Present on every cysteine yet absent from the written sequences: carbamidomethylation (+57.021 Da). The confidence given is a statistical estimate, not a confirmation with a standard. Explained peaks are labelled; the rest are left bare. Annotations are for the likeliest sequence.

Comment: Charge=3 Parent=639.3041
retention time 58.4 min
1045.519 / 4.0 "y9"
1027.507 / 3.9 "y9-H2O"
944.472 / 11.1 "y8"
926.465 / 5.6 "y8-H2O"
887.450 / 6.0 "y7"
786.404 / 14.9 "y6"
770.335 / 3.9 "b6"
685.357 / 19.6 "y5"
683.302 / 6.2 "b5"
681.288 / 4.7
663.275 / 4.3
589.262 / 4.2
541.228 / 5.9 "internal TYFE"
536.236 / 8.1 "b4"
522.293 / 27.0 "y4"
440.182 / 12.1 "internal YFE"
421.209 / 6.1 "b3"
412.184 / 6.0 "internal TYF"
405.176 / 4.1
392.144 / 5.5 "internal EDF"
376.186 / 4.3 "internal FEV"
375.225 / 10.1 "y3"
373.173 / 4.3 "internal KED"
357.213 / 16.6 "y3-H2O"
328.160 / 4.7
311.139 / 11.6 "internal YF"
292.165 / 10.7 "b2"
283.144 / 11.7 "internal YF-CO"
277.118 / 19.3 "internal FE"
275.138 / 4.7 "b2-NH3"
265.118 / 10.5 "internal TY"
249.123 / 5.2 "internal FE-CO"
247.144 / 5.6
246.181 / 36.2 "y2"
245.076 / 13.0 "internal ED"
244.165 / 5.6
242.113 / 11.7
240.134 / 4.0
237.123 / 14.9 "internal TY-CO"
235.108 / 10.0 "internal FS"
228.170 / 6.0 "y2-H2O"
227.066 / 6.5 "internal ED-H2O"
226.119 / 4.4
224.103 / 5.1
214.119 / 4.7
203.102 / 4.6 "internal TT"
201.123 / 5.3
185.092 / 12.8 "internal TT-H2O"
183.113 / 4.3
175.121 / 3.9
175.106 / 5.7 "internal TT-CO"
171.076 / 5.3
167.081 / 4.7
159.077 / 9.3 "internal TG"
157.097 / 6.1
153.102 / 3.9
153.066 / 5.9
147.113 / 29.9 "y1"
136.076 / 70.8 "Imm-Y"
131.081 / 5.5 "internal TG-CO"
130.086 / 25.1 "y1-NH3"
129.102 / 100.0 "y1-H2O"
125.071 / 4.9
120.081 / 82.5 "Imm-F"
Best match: YKEDFSTTGTTYFEVK
Assignment confidence: 0.99
Modified residues: none
Elemental formula: C88H126N18O30
Matched intensity: 86%
Cleavages seen: 14 of 15
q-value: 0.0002
Observed mass: 1914.890 Da
Stretches of unproven order: Y1-K2

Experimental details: The digestion used trypsin. Analysis was carried out on Q Exactive.